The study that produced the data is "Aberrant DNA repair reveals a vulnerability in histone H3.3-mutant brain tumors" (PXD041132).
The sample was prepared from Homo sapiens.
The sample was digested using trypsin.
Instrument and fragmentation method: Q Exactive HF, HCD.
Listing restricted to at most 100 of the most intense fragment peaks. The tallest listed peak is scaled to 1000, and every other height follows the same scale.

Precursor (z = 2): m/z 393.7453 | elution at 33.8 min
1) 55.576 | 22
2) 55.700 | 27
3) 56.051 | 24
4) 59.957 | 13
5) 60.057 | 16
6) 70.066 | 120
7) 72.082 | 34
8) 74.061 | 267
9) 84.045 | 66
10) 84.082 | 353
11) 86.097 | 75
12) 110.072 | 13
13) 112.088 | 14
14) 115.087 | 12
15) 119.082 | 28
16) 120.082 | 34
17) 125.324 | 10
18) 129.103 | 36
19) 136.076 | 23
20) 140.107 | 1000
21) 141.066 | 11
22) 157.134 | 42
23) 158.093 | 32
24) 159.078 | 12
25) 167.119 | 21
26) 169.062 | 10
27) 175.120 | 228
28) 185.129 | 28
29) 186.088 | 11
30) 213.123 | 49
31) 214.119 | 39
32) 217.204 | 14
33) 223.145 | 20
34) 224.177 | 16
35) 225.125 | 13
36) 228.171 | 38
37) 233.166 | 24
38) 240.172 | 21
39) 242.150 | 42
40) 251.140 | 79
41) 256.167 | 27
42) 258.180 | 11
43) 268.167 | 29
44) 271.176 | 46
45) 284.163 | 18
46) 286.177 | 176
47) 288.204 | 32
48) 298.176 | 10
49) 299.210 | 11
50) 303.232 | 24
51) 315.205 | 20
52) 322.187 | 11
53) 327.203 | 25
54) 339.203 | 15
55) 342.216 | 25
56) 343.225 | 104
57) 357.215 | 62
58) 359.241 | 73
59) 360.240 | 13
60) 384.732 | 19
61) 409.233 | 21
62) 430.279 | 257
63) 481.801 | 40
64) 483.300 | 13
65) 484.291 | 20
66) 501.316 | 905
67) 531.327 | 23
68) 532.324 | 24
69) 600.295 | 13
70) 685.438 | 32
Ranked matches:
#1 TK(prop)AAALR, 0.90
Mods: propionylation on K2; Formula: C34H63N11O10; Precursor error: +0.1 ppm; Protein match: Immunity-related GTPase family Q protein (IRGQ, Q8WZA9); Species: Homo sapiens; Stretches of unproven order: none
Peak annotations:
  175.12 y1
  288.20 y2
  359.24 y3
  430.28 y4
  501.32 y5
  685.44 y6
  343.23 y6^2
  286.18 b2
  357.22 b3
  158.09 y1-NH3
  271.18 y2-NH3
  342.22 y3-NH3
  484.29 y5-NH3
  268.17 b2-H2O
  339.20 b3-H2O
  298.18 b6-NH3^2
  74.06 a1
  258.18 a2
  157.13 internal AL-CO
  185.13 internal AL
  214.12 internal AAA
  228.17 internal K(prop)A-CO
  256.17 internal K(prop)A
  327.20 internal K(prop)AA
  86.10 L/I immonium
  112.09 R-NH3 immonium